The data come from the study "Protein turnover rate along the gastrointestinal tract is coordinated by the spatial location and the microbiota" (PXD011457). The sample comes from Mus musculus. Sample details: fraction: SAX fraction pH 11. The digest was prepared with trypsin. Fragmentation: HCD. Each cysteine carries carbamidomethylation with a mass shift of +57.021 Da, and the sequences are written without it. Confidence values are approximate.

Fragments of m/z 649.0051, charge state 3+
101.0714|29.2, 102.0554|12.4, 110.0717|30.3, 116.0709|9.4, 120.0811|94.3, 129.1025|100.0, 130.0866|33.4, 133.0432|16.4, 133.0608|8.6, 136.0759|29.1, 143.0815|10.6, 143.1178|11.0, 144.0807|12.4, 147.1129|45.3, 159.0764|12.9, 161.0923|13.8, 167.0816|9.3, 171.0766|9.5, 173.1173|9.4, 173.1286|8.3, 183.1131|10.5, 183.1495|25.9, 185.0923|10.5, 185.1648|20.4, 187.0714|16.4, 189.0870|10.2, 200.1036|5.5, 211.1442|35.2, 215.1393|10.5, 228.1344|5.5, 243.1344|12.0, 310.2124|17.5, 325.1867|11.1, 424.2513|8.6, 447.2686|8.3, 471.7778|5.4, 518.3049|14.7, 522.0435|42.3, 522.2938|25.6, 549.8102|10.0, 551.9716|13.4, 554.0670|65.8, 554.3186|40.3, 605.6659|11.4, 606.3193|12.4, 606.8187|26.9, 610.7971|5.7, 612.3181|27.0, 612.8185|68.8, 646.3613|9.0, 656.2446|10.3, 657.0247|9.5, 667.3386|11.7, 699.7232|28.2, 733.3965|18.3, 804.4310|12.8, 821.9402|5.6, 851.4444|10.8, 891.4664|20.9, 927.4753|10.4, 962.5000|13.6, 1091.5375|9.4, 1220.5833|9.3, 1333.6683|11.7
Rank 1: TSNPLVLEEASASQAGSRK - very strong, 99%
Error: +1.1 ppm
Intensity explained: 34%
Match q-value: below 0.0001
Source protein: ATP-binding cassette sub-family F member 3 (Abcf3, Q8K268)
Residues: 145-163
Organism: Mus musculus
Observed mass: 1943.993 Da
Peak labels:
101.07 immonium Q
102.06 immonium E
129.10 y1-H2O
130.09 y1-NH3
147.11 y1
161.09 a2
171.08 b2-H2O
189.09 b2
310.21 internal-PLV
325.19 internal-NPL
447.27 y4
518.30 y5
610.80 y12++
646.36 y6
667.34 y13++
733.40 y7
804.43 y8
821.94 y16++
891.47 y9
962.50 y10
1091.54 y11
1220.58 y12
1333.67 y13